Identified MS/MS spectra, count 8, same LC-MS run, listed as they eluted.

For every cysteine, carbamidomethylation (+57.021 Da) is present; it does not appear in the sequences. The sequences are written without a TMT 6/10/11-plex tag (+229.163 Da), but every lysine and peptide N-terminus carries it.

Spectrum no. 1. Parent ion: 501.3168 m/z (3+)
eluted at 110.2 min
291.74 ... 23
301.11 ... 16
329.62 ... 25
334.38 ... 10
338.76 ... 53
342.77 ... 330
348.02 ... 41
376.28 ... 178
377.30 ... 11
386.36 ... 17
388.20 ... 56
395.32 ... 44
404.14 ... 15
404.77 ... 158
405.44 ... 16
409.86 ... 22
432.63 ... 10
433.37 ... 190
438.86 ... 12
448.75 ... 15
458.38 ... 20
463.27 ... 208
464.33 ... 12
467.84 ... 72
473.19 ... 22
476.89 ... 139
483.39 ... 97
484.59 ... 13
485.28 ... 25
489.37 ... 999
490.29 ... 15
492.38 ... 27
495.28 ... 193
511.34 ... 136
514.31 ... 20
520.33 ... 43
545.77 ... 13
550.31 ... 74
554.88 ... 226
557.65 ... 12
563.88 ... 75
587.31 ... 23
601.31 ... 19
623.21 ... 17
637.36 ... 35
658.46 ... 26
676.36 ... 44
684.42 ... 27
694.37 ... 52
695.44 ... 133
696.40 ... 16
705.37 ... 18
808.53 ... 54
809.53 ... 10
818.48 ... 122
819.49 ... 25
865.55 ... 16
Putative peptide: LAAPLLGSSSK
Probability: 99%
Identified fragments:
291.74 ... 23 n/a
301.11 ... 16 n/a
329.62 ... 25 n/a
334.38 ... 10 n/a
338.76 ... 53 n/a
342.77 ... 330 n/a
348.02 ... 41 n/a
376.28 ... 178 y1
377.30 ... 11 y1 13C
386.36 ... 17 n/a
388.20 ... 56 n/a
395.32 ... 44 n/a
404.14 ... 15 n/a
404.77 ... 158 n/a
405.44 ... 16 n/a
409.86 ... 22 n/a
432.63 ... 10 n/a
433.37 ... 190 b7^2+
438.86 ... 12 n/a
448.75 ... 15 n/a
458.38 ... 20 n/a
463.27 ... 208 y2
464.33 ... 12 y2 13C
467.84 ... 72 b8-H2O^2+
473.19 ... 22 n/a
476.89 ... 139 b8^2+
483.39 ... 97 n/a
484.59 ... 13 n/a
485.28 ... 25 b3
489.37 ... 999 n/a
490.29 ... 15 n/a
492.38 ... 27 n/a
495.28 ... 193 prec-H2O^3+
511.34 ... 136 b9-H2O^2+
514.31 ... 20 n/a
520.33 ... 43 b9^2+
545.77 ... 13 n/a
550.31 ... 74 y3
554.88 ... 226 b10-H2O^2+
557.65 ... 12 n/a
563.88 ... 75 b10^2+
587.31 ... 23 n/a
601.31 ... 19 n/a
623.21 ... 17 n/a
637.36 ... 35 y4
658.46 ... 26 n/a
676.36 ... 44 y5-H2O
684.42 ... 27 n/a
694.37 ... 52 y5
695.44 ... 133 b5
696.40 ... 16 b5 13C
705.37 ... 18 n/a
808.53 ... 54 b6
809.53 ... 10 b6 13C
818.48 ... 122 n/a
819.49 ... 25 n/a
865.55 ... 16 n/a

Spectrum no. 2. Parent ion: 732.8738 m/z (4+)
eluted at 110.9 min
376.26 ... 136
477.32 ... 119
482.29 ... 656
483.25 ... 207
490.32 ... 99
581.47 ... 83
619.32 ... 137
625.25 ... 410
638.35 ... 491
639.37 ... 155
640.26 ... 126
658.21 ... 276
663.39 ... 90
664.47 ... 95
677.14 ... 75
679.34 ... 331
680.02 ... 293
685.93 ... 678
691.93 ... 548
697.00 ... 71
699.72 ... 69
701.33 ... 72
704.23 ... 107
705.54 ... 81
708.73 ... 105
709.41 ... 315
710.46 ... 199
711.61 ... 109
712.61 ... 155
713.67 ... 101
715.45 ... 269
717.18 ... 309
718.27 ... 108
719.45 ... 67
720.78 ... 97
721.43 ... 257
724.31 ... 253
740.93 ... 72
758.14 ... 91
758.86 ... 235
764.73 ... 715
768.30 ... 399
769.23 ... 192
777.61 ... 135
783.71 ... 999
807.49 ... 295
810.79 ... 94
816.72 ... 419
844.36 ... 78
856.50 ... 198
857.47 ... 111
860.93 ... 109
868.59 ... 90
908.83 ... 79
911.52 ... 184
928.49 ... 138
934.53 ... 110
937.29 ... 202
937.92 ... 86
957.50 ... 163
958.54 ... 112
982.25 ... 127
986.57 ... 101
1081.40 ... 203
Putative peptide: CSYQPTM(+15.99)EGVHTVHVTFAGVPIPR
Probability: 99%
Identified fragments:
376.26 ... 136 n/a
477.32 ... 119 b2
482.29 ... 656 y4
483.25 ... 207 y4 13C
490.32 ... 99 n/a
581.47 ... 83 y5
619.32 ... 137 n/a
625.25 ... 410 b14^3+
638.35 ... 491 y6
639.37 ... 155 y6 13C
640.26 ... 126 n/a
658.21 ... 276 n/a
663.39 ... 90 n/a
664.47 ... 95 n/a
677.14 ... 75 n/a
679.34 ... 331 n/a
680.02 ... 293 n/a
685.93 ... 678 n/a
691.93 ... 548 b16^3+
697.00 ... 71 n/a
699.72 ... 69 b10^2+
701.33 ... 72 n/a
704.23 ... 107 n/a
705.54 ... 81 n/a
708.73 ... 105 n/a
709.41 ... 315 y7
710.46 ... 199 n/a
711.61 ... 109 n/a
712.61 ... 155 n/a
713.67 ... 101 n/a
715.45 ... 269 n/a
717.18 ... 309 n/a
718.27 ... 108 n/a
719.45 ... 67 n/a
720.78 ... 97 n/a
721.43 ... 257 n/a
724.31 ... 253 n/a
740.93 ... 72 b17^3+
758.14 ... 91 n/a
758.86 ... 235 n/a
764.73 ... 715 b18^3+
768.30 ... 399 b4
769.23 ... 192 b4 13C
777.61 ... 135 n/a
783.71 ... 999 b19^3+
807.49 ... 295 n/a
810.79 ... 94 n/a
816.72 ... 419 b20^3+
844.36 ... 78 y16^2+
856.50 ... 198 y8
857.47 ... 111 y8 13C
860.93 ... 109 n/a
868.59 ... 90 b13^2+
908.83 ... 79 y17^2+
911.52 ... 184 n/a
928.49 ... 138 n/a
934.53 ... 110 n/a
937.29 ... 202 n/a
937.92 ... 86 n/a
957.50 ... 163 y9
958.54 ... 112 y9 13C
982.25 ... 127 y18^2+
986.57 ... 101 b15^2+
1081.40 ... 203 n/a

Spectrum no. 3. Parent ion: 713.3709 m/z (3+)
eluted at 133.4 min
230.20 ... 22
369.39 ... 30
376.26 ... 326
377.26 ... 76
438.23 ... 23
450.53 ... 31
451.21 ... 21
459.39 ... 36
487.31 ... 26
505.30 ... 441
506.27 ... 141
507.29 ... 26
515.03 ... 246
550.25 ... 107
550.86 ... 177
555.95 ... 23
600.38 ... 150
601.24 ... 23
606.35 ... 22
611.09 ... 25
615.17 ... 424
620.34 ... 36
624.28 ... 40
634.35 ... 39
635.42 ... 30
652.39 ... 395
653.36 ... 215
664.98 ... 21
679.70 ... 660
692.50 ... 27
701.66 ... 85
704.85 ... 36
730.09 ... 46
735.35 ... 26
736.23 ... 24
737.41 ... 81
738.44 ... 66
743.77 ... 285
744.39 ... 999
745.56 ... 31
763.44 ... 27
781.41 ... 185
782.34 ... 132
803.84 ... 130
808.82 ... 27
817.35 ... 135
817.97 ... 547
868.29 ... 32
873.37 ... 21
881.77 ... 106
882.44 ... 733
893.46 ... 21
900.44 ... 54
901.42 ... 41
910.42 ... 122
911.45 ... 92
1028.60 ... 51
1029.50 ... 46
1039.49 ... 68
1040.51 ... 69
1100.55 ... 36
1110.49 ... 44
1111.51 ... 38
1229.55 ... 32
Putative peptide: HAWLYQAEEEFEK
Probability: 99%
Identified fragments:
230.20 ... 22 n/a
369.39 ... 30 b4^2+
376.26 ... 326 y1
377.26 ... 76 y1 13C
438.23 ... 23 b2
450.53 ... 31 n/a
451.21 ... 21 n/a
459.39 ... 36 n/a
487.31 ... 26 y2-H2O
505.30 ... 441 y2
506.27 ... 141 y2 13C
507.29 ... 26 n/a
515.03 ... 246 b6^2+
550.25 ... 107 b7^2+
550.86 ... 177 n/a
555.95 ... 23 y7^2+
600.38 ... 150 n/a
601.24 ... 23 n/a
606.35 ... 22 n/a
611.09 ... 25 n/a
615.17 ... 424 b8^2+
620.34 ... 36 n/a
624.28 ... 40 b3
634.35 ... 39 y3-H2O
635.42 ... 30 n/a
652.39 ... 395 y3
653.36 ... 215 y3 13C
664.98 ... 21 n/a
679.70 ... 660 b9^2+
692.50 ... 27 n/a
701.66 ... 85 y9^2+
704.85 ... 36 n/a
730.09 ... 46 n/a
735.35 ... 26 n/a
736.23 ... 24 n/a
737.41 ... 81 b4
738.44 ... 66 n/a
743.77 ... 285 b10^2+
744.39 ... 999 n/a
745.56 ... 31 n/a
763.44 ... 27 y4-H2O
781.41 ... 185 y4
782.34 ... 132 n/a
803.84 ... 130 n/a
808.82 ... 27 n/a
817.35 ... 135 b11^2+
817.97 ... 547 n/a
868.29 ... 32 n/a
873.37 ... 21 n/a
881.77 ... 106 b12^2+
882.44 ... 733 n/a
893.46 ... 21 y5-NH3
900.44 ... 54 b5
901.42 ... 41 n/a
910.42 ... 122 y5
911.45 ... 92 y5 13C
1028.60 ... 51 b6
1029.50 ... 46 n/a
1039.49 ... 68 y6
1040.51 ... 69 n/a
1100.55 ... 36 n/a
1110.49 ... 44 y7
1111.51 ... 38 y7 13C
1229.55 ... 32 n/a

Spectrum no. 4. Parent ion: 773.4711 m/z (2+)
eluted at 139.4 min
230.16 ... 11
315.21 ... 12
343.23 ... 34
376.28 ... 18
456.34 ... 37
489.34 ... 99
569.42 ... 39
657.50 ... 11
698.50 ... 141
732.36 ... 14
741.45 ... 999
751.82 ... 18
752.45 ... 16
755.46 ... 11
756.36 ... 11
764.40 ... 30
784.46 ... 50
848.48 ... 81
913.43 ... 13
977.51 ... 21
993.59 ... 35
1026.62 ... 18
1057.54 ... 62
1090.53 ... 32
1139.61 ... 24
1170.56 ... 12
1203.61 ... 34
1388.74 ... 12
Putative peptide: IILEPM(+15.99)DLK
Probability: 99%
Identified fragments:
230.16 ... 11 n/a
315.21 ... 12 a1
343.23 ... 34 b1
376.28 ... 18 y1
456.34 ... 37 b2
489.34 ... 99 y2
569.42 ... 39 b3
657.50 ... 11 n/a
698.50 ... 141 b4
732.36 ... 14 n/a
741.45 ... 999 n/a
751.82 ... 18 n/a
752.45 ... 16 n/a
755.46 ... 11 n/a
756.36 ... 11 n/a
764.40 ... 30 prec-H2O^2+
784.46 ... 50 n/a
848.48 ... 81 y5
913.43 ... 13 n/a
977.51 ... 21 y6
993.59 ... 35 n/a
1026.62 ... 18 n/a
1057.54 ... 62 b7
1090.53 ... 32 y7
1139.61 ... 24 n/a
1170.56 ... 12 b8
1203.61 ... 34 y8
1388.74 ... 12 n/a

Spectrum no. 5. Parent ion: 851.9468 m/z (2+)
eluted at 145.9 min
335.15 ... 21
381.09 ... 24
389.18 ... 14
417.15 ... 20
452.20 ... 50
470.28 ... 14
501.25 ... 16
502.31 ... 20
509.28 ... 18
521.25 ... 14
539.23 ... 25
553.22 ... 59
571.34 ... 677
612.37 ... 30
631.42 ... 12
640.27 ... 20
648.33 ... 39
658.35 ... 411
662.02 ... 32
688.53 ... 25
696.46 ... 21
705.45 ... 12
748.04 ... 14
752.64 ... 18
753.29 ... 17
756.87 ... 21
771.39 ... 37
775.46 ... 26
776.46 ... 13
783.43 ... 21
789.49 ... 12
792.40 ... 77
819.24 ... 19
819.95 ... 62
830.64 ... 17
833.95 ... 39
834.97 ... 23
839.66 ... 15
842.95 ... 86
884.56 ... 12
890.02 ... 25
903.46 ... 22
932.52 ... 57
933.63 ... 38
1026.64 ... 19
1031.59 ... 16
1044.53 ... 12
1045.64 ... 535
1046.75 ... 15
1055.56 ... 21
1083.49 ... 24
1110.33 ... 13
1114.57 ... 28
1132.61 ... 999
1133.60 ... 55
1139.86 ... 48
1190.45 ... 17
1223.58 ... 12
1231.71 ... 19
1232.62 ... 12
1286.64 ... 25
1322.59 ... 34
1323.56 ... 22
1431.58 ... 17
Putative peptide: EAAFGGGLLSPGPEAT
Probability: 99%
Identified fragments:
335.15 ... 21 n/a
381.09 ... 24 n/a
389.18 ... 14 n/a
417.15 ... 20 n/a
452.20 ... 50 n/a
470.28 ... 14 n/a
501.25 ... 16 n/a
502.31 ... 20 n/a
509.28 ... 18 n/a
521.25 ... 14 n/a
539.23 ... 25 n/a
553.22 ... 59 y6-H2O
571.34 ... 677 y6
612.37 ... 30 n/a
631.42 ... 12 n/a
640.27 ... 20 n/a
648.33 ... 39 b4
658.35 ... 411 y7
662.02 ... 32 n/a
688.53 ... 25 n/a
696.46 ... 21 n/a
705.45 ... 12 n/a
748.04 ... 14 n/a
752.64 ... 18 n/a
753.29 ... 17 n/a
756.87 ... 21 n/a
771.39 ... 37 y8
775.46 ... 26 n/a
776.46 ... 13 n/a
783.43 ... 21 n/a
789.49 ... 12 n/a
792.40 ... 77 n/a
819.24 ... 19 n/a
819.95 ... 62 n/a
830.64 ... 17 n/a
833.95 ... 39 n/a
834.97 ... 23 n/a
839.66 ... 15 n/a
842.95 ... 86 prec-H2O^2+
884.56 ... 12 n/a
890.02 ... 25 n/a
903.46 ... 22 n/a
932.52 ... 57 b8
933.63 ... 38 b8 13C
1026.64 ... 19 n/a
1031.59 ... 16 n/a
1044.53 ... 12 n/a
1045.64 ... 535 b9
1046.75 ... 15 b9 13C
1055.56 ... 21 y12
1083.49 ... 24 n/a
1110.33 ... 13 n/a
1114.57 ... 28 b10-H2O
1132.61 ... 999 b10
1133.60 ... 55 b10 13C
1139.86 ... 48 n/a
1190.45 ... 17 n/a
1223.58 ... 12 n/a
1231.71 ... 19 n/a
1232.62 ... 12 n/a
1286.64 ... 25 b12
1322.59 ... 34 n/a
1323.56 ... 22 n/a
1431.58 ... 17 n/a

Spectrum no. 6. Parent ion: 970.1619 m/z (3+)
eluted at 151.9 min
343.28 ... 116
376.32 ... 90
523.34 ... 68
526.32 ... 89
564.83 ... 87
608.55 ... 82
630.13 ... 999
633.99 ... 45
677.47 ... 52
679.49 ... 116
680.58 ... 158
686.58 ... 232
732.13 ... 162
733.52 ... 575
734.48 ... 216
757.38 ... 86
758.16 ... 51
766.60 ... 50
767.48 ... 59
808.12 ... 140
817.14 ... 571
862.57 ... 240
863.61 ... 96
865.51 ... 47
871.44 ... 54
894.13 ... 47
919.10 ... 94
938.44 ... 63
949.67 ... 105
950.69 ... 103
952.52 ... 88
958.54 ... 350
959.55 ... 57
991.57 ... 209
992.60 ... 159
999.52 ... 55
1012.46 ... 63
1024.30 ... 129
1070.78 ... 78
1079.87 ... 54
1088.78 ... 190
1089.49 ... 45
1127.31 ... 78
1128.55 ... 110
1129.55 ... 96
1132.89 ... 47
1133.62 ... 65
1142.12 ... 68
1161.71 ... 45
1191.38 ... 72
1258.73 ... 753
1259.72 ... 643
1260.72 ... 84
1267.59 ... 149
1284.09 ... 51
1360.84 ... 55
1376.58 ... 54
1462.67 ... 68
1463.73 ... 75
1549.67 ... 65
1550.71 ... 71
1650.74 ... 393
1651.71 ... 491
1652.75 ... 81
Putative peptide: LPSTDQQESCSSTPGLEEPLFK
Probability: 99%
Identified fragments:
343.28 ... 116 b1
376.32 ... 90 y1
523.34 ... 68 y2
526.32 ... 89 n/a
564.83 ... 87 b8^2+
608.55 ... 82 b9^2+
630.13 ... 999 y9^2+
633.99 ... 45 n/a
677.47 ... 52 n/a
679.49 ... 116 n/a
680.58 ... 158 y10^2+
686.58 ... 232 n/a
732.13 ... 162 b11^2+
733.52 ... 575 y4
734.48 ... 216 y4 13C
757.38 ... 86 n/a
758.16 ... 51 n/a
766.60 ... 50 n/a
767.48 ... 59 y12^2+
808.12 ... 140 n/a
817.14 ... 571 b13-H2O^2+
862.57 ... 240 y5
863.61 ... 96 y5 13C
865.51 ... 47 b14-H2O^2+
871.44 ... 54 b6
894.13 ... 47 b15-H2O^2+
919.10 ... 94 n/a
938.44 ... 63 n/a
949.67 ... 105 n/a
950.69 ... 103 n/a
952.52 ... 88 n/a
958.54 ... 350 n/a
959.55 ... 57 n/a
991.57 ... 209 y6
992.60 ... 159 y6 13C
999.52 ... 55 b7
1012.46 ... 63 n/a
1024.30 ... 129 b17^2+
1070.78 ... 78 n/a
1079.87 ... 54 n/a
1088.78 ... 190 b18^2+
1089.49 ... 45 n/a
1127.31 ... 78 n/a
1128.55 ... 110 b8
1129.55 ... 96 b8 13C
1132.89 ... 47 n/a
1133.62 ... 65 n/a
1142.12 ... 68 n/a
1161.71 ... 45 y8
1191.38 ... 72 n/a
1258.73 ... 753 y9
1259.72 ... 643 y9 13C
1260.72 ... 84 n/a
1267.59 ... 149 b21^2+
1284.09 ... 51 y21^2+
1360.84 ... 55 n/a
1376.58 ... 54 n/a
1462.67 ... 68 b11
1463.73 ... 75 b11 13C
1549.67 ... 65 b12
1550.71 ... 71 b12 13C
1650.74 ... 393 b13
1651.71 ... 491 b13 13C
1652.75 ... 81 n/a

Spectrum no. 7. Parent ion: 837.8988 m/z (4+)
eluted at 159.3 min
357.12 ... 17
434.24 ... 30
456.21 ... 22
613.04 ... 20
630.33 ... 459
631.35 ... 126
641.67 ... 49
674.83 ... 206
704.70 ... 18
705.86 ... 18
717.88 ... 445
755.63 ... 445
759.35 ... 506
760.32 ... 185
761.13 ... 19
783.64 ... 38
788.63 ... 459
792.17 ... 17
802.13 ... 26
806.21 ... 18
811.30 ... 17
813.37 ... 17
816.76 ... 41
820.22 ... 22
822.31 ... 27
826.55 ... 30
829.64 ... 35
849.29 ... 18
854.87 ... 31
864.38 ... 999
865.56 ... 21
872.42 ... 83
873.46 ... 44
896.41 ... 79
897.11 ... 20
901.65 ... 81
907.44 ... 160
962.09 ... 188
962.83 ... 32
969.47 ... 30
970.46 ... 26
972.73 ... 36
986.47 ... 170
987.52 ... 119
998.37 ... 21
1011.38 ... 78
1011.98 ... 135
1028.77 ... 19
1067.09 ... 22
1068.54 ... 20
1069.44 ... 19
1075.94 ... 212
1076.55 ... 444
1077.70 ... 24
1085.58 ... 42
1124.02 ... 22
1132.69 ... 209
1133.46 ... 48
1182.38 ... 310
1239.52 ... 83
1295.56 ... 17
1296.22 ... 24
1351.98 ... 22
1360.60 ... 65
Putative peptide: ACGFCQSTTGHEPEMVELVNIEPVCVR
Probability: 90%
Identified fragments:
357.12 ... 17 n/a
434.24 ... 30 y3
456.21 ... 22 n/a
613.04 ... 20 n/a
630.33 ... 459 y5
631.35 ... 126 y5 13C
641.67 ... 49 n/a
674.83 ... 206 n/a
704.70 ... 18 n/a
705.86 ... 18 n/a
717.88 ... 445 n/a
755.63 ... 445 n/a
759.35 ... 506 y6
760.32 ... 185 y6 13C
761.13 ... 19 n/a
783.64 ... 38 n/a
788.63 ... 459 n/a
792.17 ... 17 n/a
802.13 ... 26 n/a
806.21 ... 18 n/a
811.30 ... 17 n/a
813.37 ... 17 n/a
816.76 ... 41 n/a
820.22 ... 22 n/a
822.31 ... 27 n/a
826.55 ... 30 n/a
829.64 ... 35 n/a
849.29 ... 18 n/a
854.87 ... 31 n/a
864.38 ... 999 n/a
865.56 ... 21 n/a
872.42 ... 83 y7
873.46 ... 44 y7 13C
896.41 ... 79 b14^2+
897.11 ... 20 n/a
901.65 ... 81 n/a
907.44 ... 160 n/a
962.09 ... 188 b15^2+
962.83 ... 32 n/a
969.47 ... 30 y8-NH3
970.46 ... 26 n/a
972.73 ... 36 n/a
986.47 ... 170 y8
987.52 ... 119 y8 13C
998.37 ... 21 n/a
1011.38 ... 78 n/a
1011.98 ... 135 n/a
1028.77 ... 19 n/a
1067.09 ... 22 b17-H2O^2+
1068.54 ... 20 y9-NH3
1069.44 ... 19 n/a
1075.94 ... 212 b17^2+
1076.55 ... 444 n/a
1077.70 ... 24 n/a
1085.58 ... 42 y9
1124.02 ... 22 n/a
1132.69 ... 209 b18^2+
1133.46 ... 48 n/a
1182.38 ... 310 b19^2+
1239.52 ... 83 b20^2+
1295.56 ... 17 n/a
1296.22 ... 24 n/a
1351.98 ... 22 n/a
1360.60 ... 65 n/a

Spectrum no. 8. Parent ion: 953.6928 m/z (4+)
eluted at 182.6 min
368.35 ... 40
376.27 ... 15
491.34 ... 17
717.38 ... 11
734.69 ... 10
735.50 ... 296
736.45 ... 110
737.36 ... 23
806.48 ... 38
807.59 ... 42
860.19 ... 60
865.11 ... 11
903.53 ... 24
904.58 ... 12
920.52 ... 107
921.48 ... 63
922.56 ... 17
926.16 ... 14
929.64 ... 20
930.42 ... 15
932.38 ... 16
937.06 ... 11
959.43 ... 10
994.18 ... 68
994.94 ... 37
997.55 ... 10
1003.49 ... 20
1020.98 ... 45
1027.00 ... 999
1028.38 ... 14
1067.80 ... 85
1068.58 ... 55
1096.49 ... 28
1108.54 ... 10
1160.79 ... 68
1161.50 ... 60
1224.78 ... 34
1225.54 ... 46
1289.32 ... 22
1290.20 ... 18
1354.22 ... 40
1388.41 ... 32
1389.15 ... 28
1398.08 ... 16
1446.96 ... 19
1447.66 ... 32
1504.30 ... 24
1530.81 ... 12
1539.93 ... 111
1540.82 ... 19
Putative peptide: M(+15.99)TSAFIDHFGFNDEEFGEQEESVNAPFDK
Probability: 90%
Identified fragments:
368.35 ... 40 y4^2+
376.27 ... 15 n/a
491.34 ... 17 n/a
717.38 ... 11 n/a
734.69 ... 10 n/a
735.50 ... 296 y4
736.45 ... 110 y4 13C
737.36 ... 23 n/a
806.48 ... 38 y5
807.59 ... 42 b12^2+
860.19 ... 60 n/a
865.11 ... 11 n/a
903.53 ... 24 y6-NH3
904.58 ... 12 y6-NH3 13C
920.52 ... 107 y6
921.48 ... 63 y6 13C
922.56 ... 17 n/a
926.16 ... 14 n/a
929.64 ... 20 n/a
930.42 ... 15 n/a
932.38 ... 16 n/a
937.06 ... 11 n/a
959.43 ... 10 n/a
994.18 ... 68 b15^2+
994.94 ... 37 n/a
997.55 ... 10 n/a
1003.49 ... 20 n/a
1020.98 ... 45 n/a
1027.00 ... 999 n/a
1028.38 ... 14 n/a
1067.80 ... 85 b16^2+
1068.58 ... 55 n/a
1096.49 ... 28 n/a
1108.54 ... 10 n/a
1160.79 ... 68 b18^2+
1161.50 ... 60 n/a
1224.78 ... 34 b19^2+
1225.54 ... 46 n/a
1289.32 ... 22 b20^2+
1290.20 ... 18 n/a
1354.22 ... 40 n/a
1388.41 ... 32 n/a
1389.15 ... 28 n/a
1398.08 ... 16 n/a
1446.96 ... 19 n/a
1447.66 ... 32 n/a
1504.30 ... 24 n/a
1530.81 ... 12 n/a
1539.93 ... 111 n/a
1540.82 ... 19 n/a

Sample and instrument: Sample species: Homo sapiens. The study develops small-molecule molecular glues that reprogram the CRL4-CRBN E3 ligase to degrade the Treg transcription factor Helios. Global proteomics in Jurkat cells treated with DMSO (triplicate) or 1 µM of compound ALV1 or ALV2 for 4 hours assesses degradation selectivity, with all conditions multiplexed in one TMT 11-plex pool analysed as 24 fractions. The sample: run type: fraction series; strain: Jurkat; material: cells; health: T-cell acute lymphoblastic leukemia cell line; time: 4 hours; tmt channels: vehicle (DMSO) x3, ALV1 1 µM, ALV2 1 µM; fraction: 2. Digestion enzyme: trypsin. MS/MS on Orbitrap Fusion Lumos, fragmentation by CID. MS2 resolution: low (0.5 m/z tolerance).